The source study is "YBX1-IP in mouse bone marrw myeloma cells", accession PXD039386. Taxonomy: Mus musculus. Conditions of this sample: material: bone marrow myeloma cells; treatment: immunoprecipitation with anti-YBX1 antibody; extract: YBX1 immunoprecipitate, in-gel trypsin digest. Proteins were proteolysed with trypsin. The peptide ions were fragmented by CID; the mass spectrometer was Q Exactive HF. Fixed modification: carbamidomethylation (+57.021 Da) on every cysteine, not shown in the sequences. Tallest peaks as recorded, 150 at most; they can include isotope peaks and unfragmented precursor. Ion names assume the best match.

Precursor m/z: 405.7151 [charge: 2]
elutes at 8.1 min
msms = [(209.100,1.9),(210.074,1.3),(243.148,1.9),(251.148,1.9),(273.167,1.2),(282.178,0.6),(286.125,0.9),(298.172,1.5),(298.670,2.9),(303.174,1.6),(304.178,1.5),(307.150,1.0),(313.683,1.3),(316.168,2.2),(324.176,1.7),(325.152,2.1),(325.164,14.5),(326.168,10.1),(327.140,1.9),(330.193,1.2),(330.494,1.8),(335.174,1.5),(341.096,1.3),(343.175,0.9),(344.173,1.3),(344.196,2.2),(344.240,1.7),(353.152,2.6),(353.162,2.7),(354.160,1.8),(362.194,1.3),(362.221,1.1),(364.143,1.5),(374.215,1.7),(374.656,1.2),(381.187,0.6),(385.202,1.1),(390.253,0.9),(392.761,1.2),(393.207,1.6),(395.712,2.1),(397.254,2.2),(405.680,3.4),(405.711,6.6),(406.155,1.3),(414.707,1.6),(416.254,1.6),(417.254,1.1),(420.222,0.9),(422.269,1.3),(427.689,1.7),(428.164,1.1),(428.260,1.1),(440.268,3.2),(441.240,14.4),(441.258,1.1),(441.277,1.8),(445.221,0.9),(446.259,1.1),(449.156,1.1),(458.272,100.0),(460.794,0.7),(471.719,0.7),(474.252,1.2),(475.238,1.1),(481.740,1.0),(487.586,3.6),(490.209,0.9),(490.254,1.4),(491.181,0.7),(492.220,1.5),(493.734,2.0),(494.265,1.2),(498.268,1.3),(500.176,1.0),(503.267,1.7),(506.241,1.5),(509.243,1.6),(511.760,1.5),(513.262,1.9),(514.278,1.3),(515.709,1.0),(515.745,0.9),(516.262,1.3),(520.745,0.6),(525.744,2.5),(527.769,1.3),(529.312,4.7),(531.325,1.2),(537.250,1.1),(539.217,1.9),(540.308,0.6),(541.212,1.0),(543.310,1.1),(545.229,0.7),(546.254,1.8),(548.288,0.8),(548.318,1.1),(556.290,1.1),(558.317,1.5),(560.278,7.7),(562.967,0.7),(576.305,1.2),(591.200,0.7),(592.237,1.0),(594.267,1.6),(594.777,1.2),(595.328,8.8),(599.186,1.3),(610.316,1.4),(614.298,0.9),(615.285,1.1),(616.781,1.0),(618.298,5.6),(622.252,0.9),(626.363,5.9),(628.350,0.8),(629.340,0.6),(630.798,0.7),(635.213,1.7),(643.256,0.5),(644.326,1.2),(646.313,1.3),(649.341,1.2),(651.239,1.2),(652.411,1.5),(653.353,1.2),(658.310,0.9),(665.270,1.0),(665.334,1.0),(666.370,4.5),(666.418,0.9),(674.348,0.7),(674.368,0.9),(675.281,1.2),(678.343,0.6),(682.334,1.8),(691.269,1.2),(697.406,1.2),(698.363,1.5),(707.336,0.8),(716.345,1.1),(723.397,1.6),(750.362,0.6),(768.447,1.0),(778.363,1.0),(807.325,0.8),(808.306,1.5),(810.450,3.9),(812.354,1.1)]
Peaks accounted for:
458.272 → y4
595.328 → y5 +H
298.172 → y5^2
666.370 → y6 +A
723.397 → y7 +G
362.194 → y7^2
353.152 → b4
537.250 → b6 +PS
344.196 → y3-17
440.268 → y4-18
441.240 → y4-17
649.341 → y6-17
618.298 → b7-18
325.164 → a4
Possible peptides:
  SGAHPSVR (95%)
Modified residues: none
Calculated monoisotopic mass: 809.4144 Da
Precursor mass error: +1.5 ppm
Matched intensity: 44%
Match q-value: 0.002
Species: Mus musculus
Measured neutral mass: 809.416 Da
Cleavage: one end was not made by the enzyme